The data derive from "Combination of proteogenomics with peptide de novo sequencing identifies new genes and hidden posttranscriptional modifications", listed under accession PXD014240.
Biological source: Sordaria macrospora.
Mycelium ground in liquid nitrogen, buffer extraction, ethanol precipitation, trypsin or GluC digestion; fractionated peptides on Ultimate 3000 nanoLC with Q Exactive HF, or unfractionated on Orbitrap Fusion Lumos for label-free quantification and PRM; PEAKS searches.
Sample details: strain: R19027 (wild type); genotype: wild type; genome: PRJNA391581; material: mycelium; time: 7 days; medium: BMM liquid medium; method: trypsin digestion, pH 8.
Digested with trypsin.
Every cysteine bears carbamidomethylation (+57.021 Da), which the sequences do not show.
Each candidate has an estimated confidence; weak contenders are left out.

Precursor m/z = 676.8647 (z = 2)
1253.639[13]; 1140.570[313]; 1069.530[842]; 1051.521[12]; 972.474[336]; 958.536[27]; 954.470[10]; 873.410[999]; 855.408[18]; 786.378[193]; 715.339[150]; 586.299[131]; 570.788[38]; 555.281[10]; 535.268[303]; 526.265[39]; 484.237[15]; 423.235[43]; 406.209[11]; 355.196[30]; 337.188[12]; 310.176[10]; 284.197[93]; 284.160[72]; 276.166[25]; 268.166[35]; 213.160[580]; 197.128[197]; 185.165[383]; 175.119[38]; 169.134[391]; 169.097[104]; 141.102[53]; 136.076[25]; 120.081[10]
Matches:
- VLAPVSAEYFTR (99%)
Mods: none | Elemental formula: C63H97N15O18 | Calculated monoisotopic mass: 1351.7136 Da | Backbone bonds with an ion: 10 of 11 | Protein match: GST N-terminal domain-containing protein (SMACR_00542, A0A8S9A122) | Species: Sordaria macrospora | Precursor neutral mass: 1351.715 Da | Residues the ladder does not order: V1-L2
Fragment ions:
mz,ion
120.081,imm(F)
136.076,imm(Y)
141.102,AP-28 internal
169.097,AP internal
169.134,PV-28 internal
175.119,y1
185.165,a2
197.128,PV internal
213.160,b2
268.166,APV internal
276.166,y2
284.160,PVS internal
284.197,b3
355.196,APVS internal
406.209,y3-17
423.235,y3
484.237,PVSAE internal
526.265,y9-18^2
535.268,y9^2
570.788,y10^2
586.299,y4
715.339,y5
786.378,y6
873.410,y7
954.470,y8-18
972.474,y8
1051.521,y9-18
1069.530,y9
1140.570,y10